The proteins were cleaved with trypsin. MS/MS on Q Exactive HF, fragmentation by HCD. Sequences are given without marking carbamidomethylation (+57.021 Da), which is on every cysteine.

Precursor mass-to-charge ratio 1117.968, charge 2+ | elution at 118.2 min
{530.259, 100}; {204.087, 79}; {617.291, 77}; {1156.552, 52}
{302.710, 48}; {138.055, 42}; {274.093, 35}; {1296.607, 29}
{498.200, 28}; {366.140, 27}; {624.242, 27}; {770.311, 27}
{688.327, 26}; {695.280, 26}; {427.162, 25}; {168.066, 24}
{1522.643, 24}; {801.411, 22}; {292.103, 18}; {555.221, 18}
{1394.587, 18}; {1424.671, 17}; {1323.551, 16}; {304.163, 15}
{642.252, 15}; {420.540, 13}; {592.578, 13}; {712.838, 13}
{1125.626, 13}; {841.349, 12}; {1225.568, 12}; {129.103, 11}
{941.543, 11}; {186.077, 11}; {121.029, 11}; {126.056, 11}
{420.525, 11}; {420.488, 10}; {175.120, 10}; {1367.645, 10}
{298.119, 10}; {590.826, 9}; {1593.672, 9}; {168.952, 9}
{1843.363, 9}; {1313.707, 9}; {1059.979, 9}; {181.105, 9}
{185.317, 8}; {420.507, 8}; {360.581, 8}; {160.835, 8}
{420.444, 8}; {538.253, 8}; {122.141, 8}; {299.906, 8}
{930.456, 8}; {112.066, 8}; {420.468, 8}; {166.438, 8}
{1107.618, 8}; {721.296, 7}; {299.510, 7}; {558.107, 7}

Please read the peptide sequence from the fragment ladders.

The precursor m/z of 1117.968 at charge 2+ translates to a neutral mass of 2233.921 Da.

y ions: C-terminus first, starting mass water plus a proton (19.018):
y1 175.120: +156.102 = R
y2 304.163: +129.043 = E
y4 530.259: +226.096 = a gap consistent with E + P
y5 617.291: +87.032 = S
y6 688.327: +71.036 = A
y7 801.411: +113.084 = L/I
y8 930.456: +129.045 = E
y10 1156.552: +226.096 = a gap consistent with E + P
y11 1323.551: +166.999 = S(+79.97)
y12 1394.587: +71.036 = A
y? 1522.643: +128.056 = a gap consistent with Q, or A + G
y? 1593.672: +71.029 = A
Delta mass, final y ion to intact peptide (MH+): 641.26 = a gap that this step does not resolve

In the b series, reading runs from the N-terminus and begins at a proton (1.007):
b? 298.119: +297.112 = a gap that this step does not resolve
b? 427.162: +129.043 = E
b? 498.200: +71.038 = A
b? 555.221: +57.021 = G
b? 642.252: +87.031 = S
b? 770.311: +128.059 = a gap consistent with Q, or A + G
b? 841.349: +71.038 = A

Given the precursor mass, the b ion at 770.311 and the y ion at 1522.643 break bonds that are 57.02 apart: G

Result: [gap 297.112]EAGSAGAAS[Phospho][gap 226.096]ELAS[gap 226.096]ER, incomplete where a mass is shown. L = Leu or Ile.

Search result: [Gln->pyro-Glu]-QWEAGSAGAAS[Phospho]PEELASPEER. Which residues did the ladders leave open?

[Gln->pyro-Glu]-QW accounts for the 297.112 gap (calc. 297.111).
PE accounts for the 226.096 gap (calc. 226.095).
PE accounts for the 226.096 gap (calc. 226.095).
Whole peptide: calculated 2233.916 Da, measured 2233.921.

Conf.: 0.99
Peak annotations: 175.120 (y1+ +R); 304.163 (y2+ +E); 530.259 (y4+ +PE); 617.291 (y5+ +S); 688.327 (y6+ +A); 801.411 (y7+ +L); 930.456 (y8+ +E); 1156.552 (y10+ +PE); 1323.551 (y11+ +S[Phospho]); 1394.587 (y12+ +A); 1522.643 (y14+ +GA); 1593.672 (y15+ +A); 298.119 (b2+ +[Gln->pyro-Glu]-QW); 427.162 (b3+ +E); 498.200 (b4+ +A); 555.221 (b5+ +G); 642.252 (b6+ +S); 770.311 (b8+ +AG); 841.349 (b9+ +A); 1225.568 (y11-H3PO4+); 1296.607 (y12-H3PO4+); 1367.645 (y13-H3PO4+); 1424.671 (y14-H3PO4+); 712.838 (y14-H3PO4++); 624.242 (b6-H2O+); 695.280 (b7-H2O+)